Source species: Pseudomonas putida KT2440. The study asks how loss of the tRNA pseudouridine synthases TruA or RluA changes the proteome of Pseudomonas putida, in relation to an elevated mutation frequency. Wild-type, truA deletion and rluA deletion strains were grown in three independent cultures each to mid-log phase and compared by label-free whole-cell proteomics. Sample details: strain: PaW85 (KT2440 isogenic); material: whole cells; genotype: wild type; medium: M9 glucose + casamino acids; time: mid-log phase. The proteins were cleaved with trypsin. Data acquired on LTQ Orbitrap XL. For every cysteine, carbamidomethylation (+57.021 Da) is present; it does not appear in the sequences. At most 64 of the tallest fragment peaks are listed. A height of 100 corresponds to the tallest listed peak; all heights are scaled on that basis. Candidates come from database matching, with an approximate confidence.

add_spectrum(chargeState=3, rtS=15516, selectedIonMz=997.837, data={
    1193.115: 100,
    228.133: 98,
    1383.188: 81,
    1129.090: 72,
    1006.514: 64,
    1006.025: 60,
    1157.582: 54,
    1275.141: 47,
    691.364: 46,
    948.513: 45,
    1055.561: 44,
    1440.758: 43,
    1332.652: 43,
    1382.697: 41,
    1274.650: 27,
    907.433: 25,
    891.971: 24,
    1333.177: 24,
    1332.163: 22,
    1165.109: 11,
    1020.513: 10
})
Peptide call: NLTDYGAFVDLGGIDGLLHITDMAWKR, 99%
Bond coverage: 14 of 26 | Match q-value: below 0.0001 | Protein: 30S ribosomal protein S1 (rpsA, Q88M03) | Taxon: Pseudomonas putida | Precursor neutral mass: 2990.489 Da | Residues the ladder does not order: N1-L2, G6-A7, G12-D15, G16-L18, T21-D22, M23-R27
Identified fragments:
ion	m/z
y5	691.36
y7	907.43
y8	1020.51
y9	1157.58
y12	1440.76
y16²⁺	891.97
y17²⁺	948.51
y18²⁺	1006.03
y19²⁺	1055.56
y20²⁺	1129.09
y22²⁺	1193.12
y23²⁺	1274.65
y24²⁺	1332.16
y25²⁺	1382.70
b2	228.13
y23²⁺ 13C	1275.14
y25²⁺ 13C	1383.19